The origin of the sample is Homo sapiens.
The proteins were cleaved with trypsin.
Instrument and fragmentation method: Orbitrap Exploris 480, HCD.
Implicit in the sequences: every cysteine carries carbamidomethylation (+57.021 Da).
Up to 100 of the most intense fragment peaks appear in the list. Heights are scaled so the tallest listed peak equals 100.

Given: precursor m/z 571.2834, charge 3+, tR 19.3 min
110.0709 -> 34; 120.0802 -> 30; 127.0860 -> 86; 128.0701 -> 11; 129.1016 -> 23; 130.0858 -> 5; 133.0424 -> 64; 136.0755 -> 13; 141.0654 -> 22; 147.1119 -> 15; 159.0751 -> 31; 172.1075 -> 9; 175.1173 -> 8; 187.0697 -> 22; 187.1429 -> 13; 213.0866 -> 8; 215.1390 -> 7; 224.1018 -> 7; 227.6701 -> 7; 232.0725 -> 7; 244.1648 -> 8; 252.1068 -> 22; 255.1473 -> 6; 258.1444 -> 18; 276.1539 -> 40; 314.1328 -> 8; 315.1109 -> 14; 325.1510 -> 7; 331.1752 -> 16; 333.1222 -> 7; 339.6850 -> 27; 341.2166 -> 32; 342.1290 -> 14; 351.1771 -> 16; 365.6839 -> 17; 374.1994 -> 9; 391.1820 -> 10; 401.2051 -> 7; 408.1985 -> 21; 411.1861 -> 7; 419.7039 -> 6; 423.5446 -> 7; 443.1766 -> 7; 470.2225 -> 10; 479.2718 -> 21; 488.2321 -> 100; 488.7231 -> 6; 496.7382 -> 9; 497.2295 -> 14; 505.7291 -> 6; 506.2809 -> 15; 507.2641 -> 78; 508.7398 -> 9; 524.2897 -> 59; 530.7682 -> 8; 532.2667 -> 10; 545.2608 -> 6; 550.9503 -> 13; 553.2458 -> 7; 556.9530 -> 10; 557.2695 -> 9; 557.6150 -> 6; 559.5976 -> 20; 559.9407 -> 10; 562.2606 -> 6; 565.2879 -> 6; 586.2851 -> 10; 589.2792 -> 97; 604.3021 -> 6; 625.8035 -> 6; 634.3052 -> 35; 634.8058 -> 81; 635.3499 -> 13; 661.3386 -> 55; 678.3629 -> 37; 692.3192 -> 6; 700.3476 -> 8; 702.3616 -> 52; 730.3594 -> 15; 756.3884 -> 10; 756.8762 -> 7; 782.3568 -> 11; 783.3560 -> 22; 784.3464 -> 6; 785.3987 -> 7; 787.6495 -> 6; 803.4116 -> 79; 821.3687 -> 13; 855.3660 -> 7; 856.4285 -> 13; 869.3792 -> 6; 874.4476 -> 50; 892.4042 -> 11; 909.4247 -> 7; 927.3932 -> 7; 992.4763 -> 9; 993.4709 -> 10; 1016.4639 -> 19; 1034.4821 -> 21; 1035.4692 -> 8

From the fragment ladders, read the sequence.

The precursor m/z of 571.2834 at charge 3+ translates to a neutral mass of 1710.828 Da.

y series, read from the C-terminus, beginning at water plus a proton (19.018):
y1 147.1119: +128.0941 = K
y2 276.1539: +129.0420 = E
y3 391.1820: +115.0281 = D
y4 488.2321: +97.0501 = P
y5 589.2792: +101.0471 = T
y6 702.3616: +113.0824 = L/I
y7 803.4116: +101.0500 = T
y8 874.4476: +71.0360 = A
y9 1034.4821: +160.0345 = C(+57.02)
End of the y ladder to MH+: 677.35 = a gap of unknown composition

b ladder as read from the N-terminus, with a proton (1.007) as the base:
b2 252.1068: +251.0995 = a gap that may be H + N (this step gives no order)
b3 351.1771: +99.0703 = V
b4 408.1985: +57.0214 = G
b5 507.2641: +99.0656 = V
b6 678.3629: +171.0988 = K(+43.01)
b8 909.4247: +231.0618 = a gap that may be A + C(+57.02) (this step gives no order)

From these steps alone: <251.0995>VGVK[Carbamyl]CATLTPDEK. Read L as L or I.

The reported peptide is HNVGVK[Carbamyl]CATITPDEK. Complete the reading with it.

251.0995 Da is HN, whose residues add up to 251.102.
The peptide's calculated mass is 1710.836 Da.

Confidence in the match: 0.90
Peak identities: 488.2321: y(4); 589.2792: y(5); 803.4116: y(7); 507.2641: b(5); 133.0424: imm. C(cam); 661.3386: b(12)++; 702.3616: y(6); 874.4476: y(8); 276.1539: y(2); 678.3629: b(6); 110.0709: imm. H; 339.6850: b(6)++; 129.1016: y(1)-H2O; 252.1068: b(2); 408.1985: b(4); 479.2718: a(5); 1034.4821: y(9); 1016.4639: y(9)-H2O; 258.1444: y(2)-H2O; 331.1752: b(6)-NH3++; 351.1771: b(3); 147.1119: y(1); 315.1109: internal CAT-H2O; 342.1290: internal PDE; 497.2295: b(9)-NH3++; 856.4285: y(8)-H2O; 187.1429: internal TI-CO; 821.3687: b(7)-NH3; 892.4042: b(8)-NH3; 391.1820: y(3); 470.2225: y(4)-H2O; 993.4709: b(9)-H2O iso1; 508.7398: y(9)-H2O++; 992.4763: b(9)-H2O; 496.7382: b(9)-H2O++; 213.0866: internal PD; 314.1328: internal TPD; 215.1390: internal TI; 232.0725: internal CA; 411.1861: b(7)-NH3++; 909.4247: b(8); 785.3987: y(7)-H2O; 443.1766: internal TPDE; 333.1222: internal CAT; 604.3021: b(11)-NH3++; 419.7039: b(7)++; 130.0858: y(1)-NH3